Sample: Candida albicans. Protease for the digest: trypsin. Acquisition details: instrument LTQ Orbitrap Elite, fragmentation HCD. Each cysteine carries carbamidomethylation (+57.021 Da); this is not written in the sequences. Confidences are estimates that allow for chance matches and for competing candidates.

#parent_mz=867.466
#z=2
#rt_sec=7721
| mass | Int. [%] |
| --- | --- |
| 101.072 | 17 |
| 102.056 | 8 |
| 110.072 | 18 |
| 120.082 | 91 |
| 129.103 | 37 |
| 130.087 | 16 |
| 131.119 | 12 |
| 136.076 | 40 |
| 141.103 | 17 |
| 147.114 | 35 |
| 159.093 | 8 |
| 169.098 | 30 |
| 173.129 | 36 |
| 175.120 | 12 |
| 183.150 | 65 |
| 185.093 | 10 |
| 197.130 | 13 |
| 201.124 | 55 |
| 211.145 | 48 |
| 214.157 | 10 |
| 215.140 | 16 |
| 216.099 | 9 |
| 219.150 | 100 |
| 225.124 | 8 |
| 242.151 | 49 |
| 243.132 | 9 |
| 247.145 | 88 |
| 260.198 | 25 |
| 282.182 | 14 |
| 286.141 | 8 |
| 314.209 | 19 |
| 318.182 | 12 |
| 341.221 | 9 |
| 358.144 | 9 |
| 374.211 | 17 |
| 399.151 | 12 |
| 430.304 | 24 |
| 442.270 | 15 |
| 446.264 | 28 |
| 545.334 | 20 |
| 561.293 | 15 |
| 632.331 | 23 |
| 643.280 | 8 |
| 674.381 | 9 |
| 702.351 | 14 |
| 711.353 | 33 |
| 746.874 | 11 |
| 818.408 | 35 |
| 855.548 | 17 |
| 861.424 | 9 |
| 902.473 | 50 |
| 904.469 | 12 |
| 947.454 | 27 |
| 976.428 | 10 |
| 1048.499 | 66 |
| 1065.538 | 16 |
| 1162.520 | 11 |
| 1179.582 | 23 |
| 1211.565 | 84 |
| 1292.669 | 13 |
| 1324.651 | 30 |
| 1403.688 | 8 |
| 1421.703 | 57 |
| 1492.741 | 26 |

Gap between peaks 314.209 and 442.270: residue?
The residue mass of glutamine (Q) is 128.059, which matches the gap of 128.061.

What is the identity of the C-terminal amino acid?
Lysine, i.e. K.

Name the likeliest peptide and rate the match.
SLLQINYPMEN(deam)GIIK
Estimated confidence: high, 99%

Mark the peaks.
101.072	Q immonium
102.056	E immonium
129.103	y(1)-H2O
130.087	y(1)-NH3
136.076	Y immonium
147.114	y(1)
173.129	a(2)
201.124	b(2)
260.198	y(2)
286.141	int. N(deam)GI
314.209	b(3)
358.144	int. PME
430.304	y(4)
442.270	b(4)
545.334	y(5)
643.280	int. PMEN(deam)GI
674.381	y(6)
702.351	y(12)-NH3^2+
902.473	y(8)
1048.499	y(9)-NH3
1065.538	y(9)
1179.582	y(10)
1292.669	y(11)
1403.688	y(12)-NH3

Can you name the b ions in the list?
b2, b3 and b4.

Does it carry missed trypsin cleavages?
No site was missed.